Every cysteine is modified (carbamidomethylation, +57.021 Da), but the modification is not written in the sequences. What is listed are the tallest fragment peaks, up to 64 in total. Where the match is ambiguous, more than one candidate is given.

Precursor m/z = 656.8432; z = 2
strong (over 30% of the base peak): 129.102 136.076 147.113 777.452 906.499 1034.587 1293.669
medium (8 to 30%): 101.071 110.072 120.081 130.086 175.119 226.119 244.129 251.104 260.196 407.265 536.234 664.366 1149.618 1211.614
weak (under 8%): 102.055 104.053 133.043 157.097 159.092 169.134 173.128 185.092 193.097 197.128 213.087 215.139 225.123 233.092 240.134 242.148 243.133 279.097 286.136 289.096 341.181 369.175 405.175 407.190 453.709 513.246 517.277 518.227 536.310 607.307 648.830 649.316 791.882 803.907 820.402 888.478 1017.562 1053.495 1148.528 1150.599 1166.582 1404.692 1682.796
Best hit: YDKEIQEFLK
Confidence: 99%
PTMs: none
Calculated monoisotopic mass: 1311.6711 Da
Precursor mass error: +0.6 ppm
Intensity explained: 71%
Bonds covered: 9 of 9
Residues the ladder does not order: none
What each peak is: 101.071 imm Q, 102.055 imm E, 120.081 imm F, 129.102 y1-H2O, 130.086 y1-NH3, 136.076 imm Y, 147.113 y1, 215.139 internal EI-CO, 225.123 internal EI-H2O, 242.148 internal IQ, 243.133 internal EI, 244.129 internal DK, 251.104 a2, 260.196 y2, 279.097 b2, 405.175 internal QEF, 407.190 b3, 407.265 y3, 453.709 b7++, 518.227 b4-H2O, 536.234 b4, 536.310 y4, 649.316 b5, 664.366 y5, 777.452 y6, 888.478 y7-H2O, 906.499 y7, 1017.562 y8-NH3, 1034.587 y8, 1053.495 b8, 1149.618 y9, 1166.582 b9

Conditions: The sample is from Nematostella vectensis. Digestion of the proteins employed trypsin. The peptides were measured on Q Exactive. Peaks come from MaxQuant's processed lists, in which most multiply charged fragments are given as 1+.